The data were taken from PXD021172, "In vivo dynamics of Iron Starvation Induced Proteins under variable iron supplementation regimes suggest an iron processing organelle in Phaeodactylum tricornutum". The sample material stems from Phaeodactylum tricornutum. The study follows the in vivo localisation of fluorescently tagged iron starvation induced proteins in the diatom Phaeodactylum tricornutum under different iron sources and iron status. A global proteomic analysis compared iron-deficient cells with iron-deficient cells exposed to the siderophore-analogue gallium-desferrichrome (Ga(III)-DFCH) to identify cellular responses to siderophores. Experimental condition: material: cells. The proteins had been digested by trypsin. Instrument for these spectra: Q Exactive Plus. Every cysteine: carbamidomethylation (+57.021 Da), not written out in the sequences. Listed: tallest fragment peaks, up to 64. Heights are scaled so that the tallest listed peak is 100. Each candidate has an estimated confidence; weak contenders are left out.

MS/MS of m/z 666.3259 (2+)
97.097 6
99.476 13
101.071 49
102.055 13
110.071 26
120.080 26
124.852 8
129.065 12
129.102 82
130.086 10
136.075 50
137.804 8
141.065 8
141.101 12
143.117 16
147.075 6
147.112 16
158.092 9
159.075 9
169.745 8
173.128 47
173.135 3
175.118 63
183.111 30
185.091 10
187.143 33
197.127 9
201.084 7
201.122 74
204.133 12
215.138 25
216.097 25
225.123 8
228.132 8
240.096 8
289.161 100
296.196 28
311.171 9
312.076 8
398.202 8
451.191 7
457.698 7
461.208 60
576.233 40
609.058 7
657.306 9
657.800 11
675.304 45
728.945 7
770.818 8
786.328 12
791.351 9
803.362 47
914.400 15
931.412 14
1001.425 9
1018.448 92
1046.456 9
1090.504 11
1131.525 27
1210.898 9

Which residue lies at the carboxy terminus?
Residue: arginine (R).

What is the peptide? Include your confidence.
VTISQQVDGDNR - high, 90%

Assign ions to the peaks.
mz,ion
101.071,immonium Q
158.092,y1-NH3
173.128,a2
175.118,y1
183.111,b2-H2O
187.143,internal TI-CO
197.127,internal TI-H2O
201.122,b2
215.138,internal TI
216.097,internal SQ
228.132,internal QV
289.161,y2
296.196,b3-H2O
457.698,y8-NH3++
461.208,y4
576.233,y5
675.304,y6
786.328,y7-NH3
803.362,y7
914.400,y8-NH3
931.412,y8
1001.425,y9-NH3
1018.448,y9
1131.525,y10